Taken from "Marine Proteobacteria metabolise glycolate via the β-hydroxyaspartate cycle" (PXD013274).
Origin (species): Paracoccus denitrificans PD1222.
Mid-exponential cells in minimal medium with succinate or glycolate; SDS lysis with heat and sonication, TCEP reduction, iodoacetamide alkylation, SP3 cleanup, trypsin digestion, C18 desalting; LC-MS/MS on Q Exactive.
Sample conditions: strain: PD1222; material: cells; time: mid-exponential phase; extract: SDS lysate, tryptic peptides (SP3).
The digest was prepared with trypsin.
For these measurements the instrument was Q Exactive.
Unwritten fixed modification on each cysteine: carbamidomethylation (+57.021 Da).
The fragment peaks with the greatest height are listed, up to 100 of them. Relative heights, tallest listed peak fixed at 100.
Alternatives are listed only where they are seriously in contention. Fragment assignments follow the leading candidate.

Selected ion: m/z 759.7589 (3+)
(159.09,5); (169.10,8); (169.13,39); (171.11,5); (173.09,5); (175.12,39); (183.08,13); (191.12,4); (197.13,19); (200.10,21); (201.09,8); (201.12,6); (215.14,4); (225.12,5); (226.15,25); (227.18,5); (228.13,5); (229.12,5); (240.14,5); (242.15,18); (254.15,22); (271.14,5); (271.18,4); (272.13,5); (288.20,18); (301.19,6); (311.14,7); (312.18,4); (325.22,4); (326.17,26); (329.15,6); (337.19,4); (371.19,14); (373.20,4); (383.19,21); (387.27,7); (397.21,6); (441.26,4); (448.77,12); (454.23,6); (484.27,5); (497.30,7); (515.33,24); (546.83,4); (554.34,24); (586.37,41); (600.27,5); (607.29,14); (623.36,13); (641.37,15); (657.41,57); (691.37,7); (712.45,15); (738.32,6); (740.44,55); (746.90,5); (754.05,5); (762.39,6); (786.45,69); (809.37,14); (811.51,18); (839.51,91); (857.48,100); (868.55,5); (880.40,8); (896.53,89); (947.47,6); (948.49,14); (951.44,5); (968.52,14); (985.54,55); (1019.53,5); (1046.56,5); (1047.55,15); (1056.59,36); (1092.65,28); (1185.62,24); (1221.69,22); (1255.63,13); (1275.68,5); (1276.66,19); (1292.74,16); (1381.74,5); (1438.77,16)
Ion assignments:
169.13: PV-CO internal
173.09: EA-CO internal
175.12: y1
183.08: EA-H2O internal
197.13: PV internal
200.10: AQ internal
201.09: EA internal
201.12: LS internal
227.18: LL internal
228.13: NL internal
229.12: VE internal
254.15: VGP internal
271.14: AQA internal
271.18: y2-NH3
272.13: AEA internal
288.20: y2
311.14: EAQ-H2O internal
312.18: b6-H2O(2+)
326.17: PVE internal
329.15: EAQ internal
383.19: GPVE internal
387.27: y3
397.21: PVEA internal
441.26: b4
448.77: b9(2+)
484.27: y9-H2O(2+)
497.30: b10(2+)
515.33: y4
546.83: b11(2+)
554.34: b5
586.37: y5
623.36: b6-H2O
641.37: b6
657.41: y6
691.37: y13(2+)
712.45: a7
740.44: b7
786.45: y7
839.51: b8
857.48: y8
896.53: b9
968.52: y9-NH3
985.54: y9
1056.59: y10
1092.65: b11
1185.62: y11
1221.69: b12
1292.74: b13
1381.74: y13
1438.77: y14
Rank 1: RGNLLSVVGPVEAQAEAAQVLR (prob. 99%)
Modifications: none | Precursor error: -2.3 ppm | Bonds covered: 18 of 21 | Measured neutral mass: 2276.255 Da